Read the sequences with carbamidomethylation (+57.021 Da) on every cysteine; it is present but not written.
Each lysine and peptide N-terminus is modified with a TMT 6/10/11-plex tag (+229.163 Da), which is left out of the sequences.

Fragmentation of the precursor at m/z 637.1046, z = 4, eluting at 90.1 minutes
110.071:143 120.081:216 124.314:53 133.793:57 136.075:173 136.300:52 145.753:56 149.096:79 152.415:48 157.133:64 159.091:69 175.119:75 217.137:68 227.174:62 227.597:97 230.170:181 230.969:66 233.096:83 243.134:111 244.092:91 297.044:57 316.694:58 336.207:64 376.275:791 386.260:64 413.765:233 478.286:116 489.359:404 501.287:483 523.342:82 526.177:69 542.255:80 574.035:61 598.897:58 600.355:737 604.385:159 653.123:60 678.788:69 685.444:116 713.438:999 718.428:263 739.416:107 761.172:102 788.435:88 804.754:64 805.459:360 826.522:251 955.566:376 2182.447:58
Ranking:
#1 GVDVIIEMLANENLSNDLK - 0.99
Chemical formula: C105[13C]8H191N25[15N]2O36S
Theoretical neutral mass: 2544.3875 Da
Matched intensity: 67%
Source protein: Quinone oxidoreductase (Cryz, P47199)
Measured neutral mass: 2544.389 Da
Peak assignments:
  227.17 internal II
  230.17 whole tag
  243.13 internal IE
  244.09 internal NE
  376.28 y1
  386.26 b2
  489.36 y2
  501.29 b3
  600.36 b4
  604.39 y3
  685.44 a5
  713.44 b5
  718.43 y4
  788.44 y5-NH3
  805.46 y5
  826.52 b6
  955.57 b7

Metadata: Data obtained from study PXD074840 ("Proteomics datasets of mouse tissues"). Biological source: Mus musculus. Sample conditions: strain: C57BL/6N; sex: male and female mixed in TMT set. The proteins had been digested by trypsin. Note that the data were acquired on Orbitrap Exploris 240 with HCD fragmentation.